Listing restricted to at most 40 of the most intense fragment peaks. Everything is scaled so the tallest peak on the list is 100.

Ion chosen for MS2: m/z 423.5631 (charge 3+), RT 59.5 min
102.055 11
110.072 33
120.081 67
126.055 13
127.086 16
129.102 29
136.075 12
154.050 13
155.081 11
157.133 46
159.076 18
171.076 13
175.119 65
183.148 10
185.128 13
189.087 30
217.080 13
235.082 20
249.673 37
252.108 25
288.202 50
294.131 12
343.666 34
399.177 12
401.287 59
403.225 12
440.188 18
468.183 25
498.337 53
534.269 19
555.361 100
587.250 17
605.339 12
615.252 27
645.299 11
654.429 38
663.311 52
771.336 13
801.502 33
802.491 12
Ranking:
- SENHFVGPLIR (0.99)
Elemental formula: C57H89N17O16
Mass error: +0.1 ppm
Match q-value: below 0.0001
Protein: Malonate-semialdehyde dehydrogenase (iolA, A0ABN3Z6U2)
Location: 320-330
Neutral mass: 1267.667 Da
Order not shown by the fragments: S1-E2, N3-H4
Fragment assignments:
imm(E)	102.055
imm(H)	110.072
imm(F)	120.081
internal GP-CO	127.086
internal GP	155.081
y1	175.119
a2	189.087
b2	217.080
y4++	249.673
internal NH	252.108
y2	288.202
internal NHF	399.177
y3	401.287
a4	440.188
b4	468.183
y4	498.337
y5	555.361
b5	615.252
y6	654.429
b7	771.336
y7	801.502

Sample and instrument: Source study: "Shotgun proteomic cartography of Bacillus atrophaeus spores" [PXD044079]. Source organism: Bacillus atrophaeus ATCC 9372. Experimental condition: strain: ATCC 9372; material: spores; extract: SDS-PAGE single band, trypsin digest. Protease: trypsin. Tandem mass spectra were obtained on Q Exactive HF.